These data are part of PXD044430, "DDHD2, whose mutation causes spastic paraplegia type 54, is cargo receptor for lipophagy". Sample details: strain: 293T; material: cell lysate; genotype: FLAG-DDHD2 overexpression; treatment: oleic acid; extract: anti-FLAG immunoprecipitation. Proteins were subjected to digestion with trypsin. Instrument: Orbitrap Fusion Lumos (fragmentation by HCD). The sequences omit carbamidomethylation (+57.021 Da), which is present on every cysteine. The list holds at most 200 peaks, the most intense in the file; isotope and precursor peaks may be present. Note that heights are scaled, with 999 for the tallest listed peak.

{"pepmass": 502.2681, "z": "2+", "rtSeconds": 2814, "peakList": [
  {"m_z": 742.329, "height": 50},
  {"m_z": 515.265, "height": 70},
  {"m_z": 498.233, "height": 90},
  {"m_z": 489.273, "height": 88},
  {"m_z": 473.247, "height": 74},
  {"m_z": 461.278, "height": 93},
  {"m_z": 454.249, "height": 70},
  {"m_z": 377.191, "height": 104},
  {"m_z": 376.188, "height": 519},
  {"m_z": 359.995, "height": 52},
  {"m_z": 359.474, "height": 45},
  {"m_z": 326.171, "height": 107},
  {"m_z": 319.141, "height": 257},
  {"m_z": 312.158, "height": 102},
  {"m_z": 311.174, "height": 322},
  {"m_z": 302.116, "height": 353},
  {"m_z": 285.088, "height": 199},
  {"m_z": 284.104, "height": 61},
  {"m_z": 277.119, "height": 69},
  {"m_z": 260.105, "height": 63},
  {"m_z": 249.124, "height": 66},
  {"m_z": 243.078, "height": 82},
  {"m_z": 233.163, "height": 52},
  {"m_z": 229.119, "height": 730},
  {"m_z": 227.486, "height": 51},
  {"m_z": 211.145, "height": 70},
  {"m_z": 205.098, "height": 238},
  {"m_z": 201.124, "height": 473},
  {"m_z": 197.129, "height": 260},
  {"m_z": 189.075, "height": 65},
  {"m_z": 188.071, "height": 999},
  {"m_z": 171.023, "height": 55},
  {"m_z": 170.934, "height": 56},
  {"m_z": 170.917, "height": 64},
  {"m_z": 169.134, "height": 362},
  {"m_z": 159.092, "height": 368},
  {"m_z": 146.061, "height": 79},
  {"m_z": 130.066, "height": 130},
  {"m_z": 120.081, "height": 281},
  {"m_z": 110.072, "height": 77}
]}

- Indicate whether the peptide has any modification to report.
  None to report.

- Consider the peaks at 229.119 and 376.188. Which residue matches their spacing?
  Observed difference: 147.069. Matching residue: phenylalanine (F). Residue mass: 147.068.

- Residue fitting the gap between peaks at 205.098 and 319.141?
  Difference 114.043, in line with asparagine (N) (residue mass 114.043).

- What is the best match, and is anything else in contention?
  VEFLPVNW [almost certain, 99%]

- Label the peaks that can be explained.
  120.081 → imm(F)
159.092 → imm(W)
169.134 → int. PV-28
197.129 → int. PV
201.124 → a2
205.098 → y1
211.145 → int. LP
229.119 → b2
249.124 → int. EF-28
277.119 → int. EF
302.116 → y2-17
311.174 → int. PVN
319.141 → y2
376.188 → b3
377.191 → b3 13C
461.278 → a4
489.273 → b4
498.233 → y4-17
515.265 → y4

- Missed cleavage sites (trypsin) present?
  No.

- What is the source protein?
  Triacylglycerol hydrolase DDHD2 (DDHD2, O94830), residues 265 to 272.

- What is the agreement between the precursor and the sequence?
  The computed m/z is 502.2660; the error is therefore +4.2 ppm.